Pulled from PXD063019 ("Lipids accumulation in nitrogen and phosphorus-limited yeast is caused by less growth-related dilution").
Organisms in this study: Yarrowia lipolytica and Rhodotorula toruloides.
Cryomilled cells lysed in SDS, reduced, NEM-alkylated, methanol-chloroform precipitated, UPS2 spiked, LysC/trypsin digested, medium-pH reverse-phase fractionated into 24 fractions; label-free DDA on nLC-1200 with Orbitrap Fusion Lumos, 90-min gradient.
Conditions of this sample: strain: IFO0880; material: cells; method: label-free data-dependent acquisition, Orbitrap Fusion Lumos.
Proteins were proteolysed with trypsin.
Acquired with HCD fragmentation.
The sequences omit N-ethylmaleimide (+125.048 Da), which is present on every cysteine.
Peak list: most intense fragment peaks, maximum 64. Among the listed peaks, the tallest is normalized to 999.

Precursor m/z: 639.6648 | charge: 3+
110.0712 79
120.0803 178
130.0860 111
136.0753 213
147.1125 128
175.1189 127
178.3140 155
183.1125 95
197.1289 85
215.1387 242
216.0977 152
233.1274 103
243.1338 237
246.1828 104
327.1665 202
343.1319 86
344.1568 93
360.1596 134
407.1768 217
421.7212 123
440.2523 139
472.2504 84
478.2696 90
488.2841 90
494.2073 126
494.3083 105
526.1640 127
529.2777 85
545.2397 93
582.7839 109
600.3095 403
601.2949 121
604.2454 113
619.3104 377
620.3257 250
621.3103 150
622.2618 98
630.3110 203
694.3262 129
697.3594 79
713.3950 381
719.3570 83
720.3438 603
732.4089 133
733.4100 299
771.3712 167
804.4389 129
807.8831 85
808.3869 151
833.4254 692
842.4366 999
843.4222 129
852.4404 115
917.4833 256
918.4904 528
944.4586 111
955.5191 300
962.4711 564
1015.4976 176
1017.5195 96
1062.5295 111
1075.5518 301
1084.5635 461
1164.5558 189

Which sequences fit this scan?
SRVEQLELELTDEQ(+0.98)VK
Certainty: 0.90

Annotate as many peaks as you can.
130.0860 (y1-NH3), 147.1125 (y1), 197.1289 (internal-LT-H2O), 215.1387 (internal-LT), 243.1338 (internal-LE), 246.1828 (y2), 421.7212 (b7 2+), 472.2504 (b4), 478.2696 (b8 2+), 529.2777 (y9-H2O 2+), 600.3095 (b5), 713.3950 (b6), 720.3438 (y6), 833.4254 (y7), 842.4366 (b7), 944.4586 (y8-H2O), 955.5191 (b8), 962.4711 (y8), 1075.5518 (y9), 1084.5635 (b9)